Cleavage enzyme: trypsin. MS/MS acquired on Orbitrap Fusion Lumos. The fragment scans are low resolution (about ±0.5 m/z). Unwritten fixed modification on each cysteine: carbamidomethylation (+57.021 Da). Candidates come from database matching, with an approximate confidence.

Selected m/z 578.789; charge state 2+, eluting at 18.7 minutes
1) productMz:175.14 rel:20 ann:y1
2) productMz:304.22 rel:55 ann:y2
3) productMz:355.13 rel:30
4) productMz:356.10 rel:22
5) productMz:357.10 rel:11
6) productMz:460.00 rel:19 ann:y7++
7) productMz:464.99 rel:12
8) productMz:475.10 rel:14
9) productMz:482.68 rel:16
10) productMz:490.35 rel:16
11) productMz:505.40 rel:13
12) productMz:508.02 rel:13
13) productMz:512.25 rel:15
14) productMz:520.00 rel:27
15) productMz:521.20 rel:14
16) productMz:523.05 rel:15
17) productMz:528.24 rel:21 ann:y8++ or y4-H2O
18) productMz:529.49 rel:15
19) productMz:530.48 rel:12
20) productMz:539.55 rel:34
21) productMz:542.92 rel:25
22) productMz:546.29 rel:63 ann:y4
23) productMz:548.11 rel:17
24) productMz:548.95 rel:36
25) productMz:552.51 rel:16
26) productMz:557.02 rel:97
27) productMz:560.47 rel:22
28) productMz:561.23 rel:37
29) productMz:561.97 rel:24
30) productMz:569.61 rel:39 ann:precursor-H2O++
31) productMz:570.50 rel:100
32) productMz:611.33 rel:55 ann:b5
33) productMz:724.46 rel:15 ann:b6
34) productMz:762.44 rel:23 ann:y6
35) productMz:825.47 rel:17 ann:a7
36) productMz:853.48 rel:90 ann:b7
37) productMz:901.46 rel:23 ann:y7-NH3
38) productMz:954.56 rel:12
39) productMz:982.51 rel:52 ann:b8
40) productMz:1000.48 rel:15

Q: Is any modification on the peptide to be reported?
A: No, nothing to report.

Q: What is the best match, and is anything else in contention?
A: THRTDIEER, 99%

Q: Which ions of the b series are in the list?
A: b5, b6, b7 and b8.

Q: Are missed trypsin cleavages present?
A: Cleavage was missed after R3, for a total of 1.

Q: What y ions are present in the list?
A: y1, y2, y4, y6 and y7.

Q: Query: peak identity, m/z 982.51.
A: Peak m/z 982.51 -> b8: the first 8 residues (THRTDIEE), charge 1+.